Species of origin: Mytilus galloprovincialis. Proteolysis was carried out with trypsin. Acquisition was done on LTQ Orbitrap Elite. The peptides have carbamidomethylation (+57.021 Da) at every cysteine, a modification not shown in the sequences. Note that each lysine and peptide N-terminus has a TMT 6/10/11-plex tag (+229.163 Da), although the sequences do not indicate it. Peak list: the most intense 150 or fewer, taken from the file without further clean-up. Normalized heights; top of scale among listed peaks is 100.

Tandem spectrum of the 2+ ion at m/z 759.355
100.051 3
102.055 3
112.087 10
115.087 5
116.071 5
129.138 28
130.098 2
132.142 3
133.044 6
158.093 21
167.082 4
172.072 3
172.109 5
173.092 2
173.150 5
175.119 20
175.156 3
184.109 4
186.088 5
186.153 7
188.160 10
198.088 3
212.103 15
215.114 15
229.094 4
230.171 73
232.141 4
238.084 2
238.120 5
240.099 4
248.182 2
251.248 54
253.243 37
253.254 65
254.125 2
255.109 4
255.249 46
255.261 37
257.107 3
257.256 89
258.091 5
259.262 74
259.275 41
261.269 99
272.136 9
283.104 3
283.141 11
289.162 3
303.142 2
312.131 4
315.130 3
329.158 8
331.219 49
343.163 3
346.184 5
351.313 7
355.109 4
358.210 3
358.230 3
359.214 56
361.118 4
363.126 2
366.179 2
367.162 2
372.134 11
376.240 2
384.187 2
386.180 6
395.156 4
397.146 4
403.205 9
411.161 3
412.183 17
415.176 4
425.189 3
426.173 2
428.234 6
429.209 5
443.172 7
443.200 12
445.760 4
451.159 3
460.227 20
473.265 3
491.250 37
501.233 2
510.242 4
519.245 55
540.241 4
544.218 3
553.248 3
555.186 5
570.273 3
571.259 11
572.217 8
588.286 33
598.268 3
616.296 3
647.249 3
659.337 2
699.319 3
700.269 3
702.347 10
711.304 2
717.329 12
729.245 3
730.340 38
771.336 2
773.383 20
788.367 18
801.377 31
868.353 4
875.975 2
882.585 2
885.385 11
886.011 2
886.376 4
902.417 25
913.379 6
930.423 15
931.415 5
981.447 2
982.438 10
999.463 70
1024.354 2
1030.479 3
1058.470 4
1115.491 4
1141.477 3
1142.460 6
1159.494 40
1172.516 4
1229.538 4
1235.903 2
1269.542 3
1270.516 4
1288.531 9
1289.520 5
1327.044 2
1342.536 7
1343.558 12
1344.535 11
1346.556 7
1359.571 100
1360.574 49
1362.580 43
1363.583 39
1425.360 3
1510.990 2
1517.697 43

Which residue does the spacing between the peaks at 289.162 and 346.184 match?
The residue mass of glycine (G) is 57.021, which matches the gap of 57.022.

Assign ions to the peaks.
175.119 [y1] | 232.141 [y2] | 289.162 [y3] | 346.184 [y4] | 403.205 [y5] | 460.227 [y6] | 588.286 [y7] | 717.329 [y8] | 788.367 [y9] | 902.417 [y10] | 999.463 [y11] | 1159.494 [y12] | 359.214 [b1] | 519.245 [b2] | 616.296 [b3] | 730.340 [b4] | 801.377 [b5] | 930.423 [b6] | 1058.470 [b7] | 1115.491 [b8] | 1172.516 [b9] | 1229.538 [b10] | 158.093 [y1-NH3] | 215.114 [y2-NH3] | 272.136 [y3-NH3] | 329.158 [y4-NH3] | 386.180 [y5-NH3] | 443.200 [y6-NH3] | 571.259 [y7-NH3] | 699.319 [y8-H2O] | 771.336 [y9-NH3] | 885.385 [y10-NH3] | 981.447 [y11-H2O] | 982.438 [y11-NH3] | 1141.477 [y12-H2O] | 1142.460 [y12-NH3] | 501.233 [b2-H2O] | 1269.542 [b11-NH3] | 331.219 [a1] | 491.250 [a2] | 702.347 [a4] | 773.383 [a5] | 1030.479 [a7] | 1517.697 [precursor] | 172.072 [int. GGG] | 229.094 [int. GGGG] | 283.141 [int. PNA] | 315.130 [int. NAE] | 372.134 [int. CPN] | 412.183 [int. PNAE] | 443.172 [int. CPNA] | 540.241 [int. PNAEQ] | 102.055 [Imm-E] | 112.087 [Imm-R-NH3] | 133.044 [Imm-C(cam)] | 230.171 [intact tag] | 129.138 [tag reporter]

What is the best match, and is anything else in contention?
ECPNAEQGGGGGR (99%)

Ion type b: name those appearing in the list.
b1, b2, b3, b4, b5, b6, b7, b8, b9 and b10.